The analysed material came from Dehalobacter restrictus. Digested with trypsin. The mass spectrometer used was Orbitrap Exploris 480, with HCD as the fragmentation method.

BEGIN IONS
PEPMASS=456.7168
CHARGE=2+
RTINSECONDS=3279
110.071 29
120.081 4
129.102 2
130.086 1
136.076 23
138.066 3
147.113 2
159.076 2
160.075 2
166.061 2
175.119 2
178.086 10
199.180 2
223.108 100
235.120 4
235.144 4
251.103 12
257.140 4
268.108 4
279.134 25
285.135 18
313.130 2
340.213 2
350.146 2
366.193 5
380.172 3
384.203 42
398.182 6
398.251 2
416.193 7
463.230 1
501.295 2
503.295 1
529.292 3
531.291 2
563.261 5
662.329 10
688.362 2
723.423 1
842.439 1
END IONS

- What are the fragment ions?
  279.134 = y2 | 416.193 = y3 | 563.261 = y4 | 662.329 = y5 | 251.103 = b2 | 398.182 = y3-18 | 223.108 = a2 | 235.120 = HP internal | 257.140 = FH-28 internal | 285.135 = FH internal | 384.203 = VFH internal | 110.071 = immonium H | 120.081 = immonium F | 136.076 = immonium Y

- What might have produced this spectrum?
  SYVFHPY
Reliability: 95%

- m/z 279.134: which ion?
  The m/z 279.134 peak is y2, meaning the last 2 residues (PY), charge 1+.

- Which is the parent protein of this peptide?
  Peptide chain release factor 2 (prfB, A0A857DMP9), residues 323 to 329.

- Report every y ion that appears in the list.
  y2, y3, y4 and y5.